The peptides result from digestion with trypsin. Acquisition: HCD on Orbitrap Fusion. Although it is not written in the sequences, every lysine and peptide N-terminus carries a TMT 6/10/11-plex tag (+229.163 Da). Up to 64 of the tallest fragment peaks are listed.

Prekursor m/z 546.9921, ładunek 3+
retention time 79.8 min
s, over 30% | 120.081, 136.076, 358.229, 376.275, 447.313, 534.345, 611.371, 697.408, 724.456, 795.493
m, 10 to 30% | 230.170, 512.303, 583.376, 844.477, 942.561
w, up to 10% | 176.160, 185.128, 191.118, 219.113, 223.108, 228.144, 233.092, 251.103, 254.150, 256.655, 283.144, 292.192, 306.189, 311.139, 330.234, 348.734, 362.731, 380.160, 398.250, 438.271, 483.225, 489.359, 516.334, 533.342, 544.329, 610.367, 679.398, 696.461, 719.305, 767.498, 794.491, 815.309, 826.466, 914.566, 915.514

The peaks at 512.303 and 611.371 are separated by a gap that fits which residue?
Measured gap 99.068 versus residue mass 99.068: a match to valine (V).

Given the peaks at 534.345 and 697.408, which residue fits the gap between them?
The spacing of 163.063 matches tyrosine (Y), whose residue mass is 163.063.

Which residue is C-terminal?
Lysine (K).

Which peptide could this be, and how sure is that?
QPGVIAFYSAK
Posterior probability: 0.99

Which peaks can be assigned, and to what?
120.081 [imm(F)]; 136.076 [imm(Y)]; 185.128 [internal-IA]; 191.118 [internal-AF-CO]; 219.113 [internal-AF]; 223.108 [internal-YS-CO]; 230.170 [tag ion]; 233.092 [internal-YS-H2O]; 251.103 [internal-YS]; 254.150 [internal-PGV]; 283.144 [internal-FY-CO]; 311.139 [internal-FY]; 330.234 [a1]; 358.229 [b1]; 376.275 [y1]; 438.271 [internal-PGVIA]; 447.313 [y2]; 512.303 [b3]; 516.334 [y3-H2O]; 534.345 [y3]; 583.376 [a4]; 611.371 [b4]; 679.398 [y4-H2O]; 696.461 [a5]; 697.408 [y4]; 724.456 [b5]; 767.498 [a6]; 795.493 [b6]; 826.466 [y5-H2O]; 844.477 [y5]; 914.566 [a7]; 915.514 [y6]; 942.561 [b7]

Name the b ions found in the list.
b1, b3, b4, b5, b6 and b7.

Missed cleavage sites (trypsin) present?
No missed cleavages.